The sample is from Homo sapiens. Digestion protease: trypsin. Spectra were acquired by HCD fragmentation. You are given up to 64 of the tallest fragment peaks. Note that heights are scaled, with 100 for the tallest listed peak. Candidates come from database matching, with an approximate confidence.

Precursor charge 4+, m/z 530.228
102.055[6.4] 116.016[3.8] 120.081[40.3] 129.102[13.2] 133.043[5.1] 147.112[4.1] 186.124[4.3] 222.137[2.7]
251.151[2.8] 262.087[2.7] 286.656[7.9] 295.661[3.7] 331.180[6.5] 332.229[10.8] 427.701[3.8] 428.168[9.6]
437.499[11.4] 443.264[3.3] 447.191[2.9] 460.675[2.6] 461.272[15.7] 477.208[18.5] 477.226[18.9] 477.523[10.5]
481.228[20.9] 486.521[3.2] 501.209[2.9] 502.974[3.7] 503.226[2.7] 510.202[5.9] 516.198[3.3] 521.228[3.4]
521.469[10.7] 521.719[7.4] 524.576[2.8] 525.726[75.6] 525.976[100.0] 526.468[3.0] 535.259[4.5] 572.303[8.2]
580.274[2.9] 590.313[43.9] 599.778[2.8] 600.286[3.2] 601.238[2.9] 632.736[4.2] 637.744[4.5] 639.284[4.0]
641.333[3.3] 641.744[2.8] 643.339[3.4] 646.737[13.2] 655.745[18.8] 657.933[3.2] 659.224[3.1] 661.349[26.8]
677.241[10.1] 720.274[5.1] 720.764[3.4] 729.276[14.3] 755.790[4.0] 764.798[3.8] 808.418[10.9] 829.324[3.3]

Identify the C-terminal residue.
K, that is, lysine.

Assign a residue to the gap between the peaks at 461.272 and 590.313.
Between the peaks lies a gap of 129.041, matching glutamate (E), for which the residue mass is 129.043.

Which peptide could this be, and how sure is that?
[Acetyl]-C[Carbamidomethyl]C[Carbamidomethyl]KADDKETC[Carbamidomethyl]FAEEGKK
Posterior probability: 0.99
Runners-up: none close

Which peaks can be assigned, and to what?
102.055: imm(E)
120.081: imm(F)
129.102: y1-H2O
133.043: imm(C(cam))
147.112: y1
186.124: internal GK
222.137: y4-H2O++
262.087: internal TC[Carbamidomethyl]
286.656: y5-H2O++
295.661: y5++
331.180: y6++
332.229: y3
437.499: b10+++
443.264: y4-H2O
460.675: b7++
461.272: y4
481.228: y12+++
486.521: b11+++
510.202: b12+++
516.198: b8-H2O++
525.726: prec-H2O++++
525.976: prec-NH3++++
535.259: y9++
572.303: y5-H2O
590.313: y5
599.778: y10++
639.284: y16+++
643.339: y6-H2O
646.737: b10-H2O++
655.745: b10++
657.933: b16+++
659.224: b5-H2O
661.349: y6
677.241: b5
720.274: b11-H2O++
720.764: b11-NH3++
729.276: b11++
755.790: b12-H2O++
764.798: b12++
808.418: y7
829.324: b13++

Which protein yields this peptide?
Albumin (ALB, P02768), residues 582 to 598.

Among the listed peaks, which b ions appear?
b5, b7, b10, b11, b12, b13 and b16.

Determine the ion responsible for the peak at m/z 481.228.
The ion observed at m/z 481.228 is y12+++. It represents the last 12 residues (DKETCFAEEGKK), charge 3+.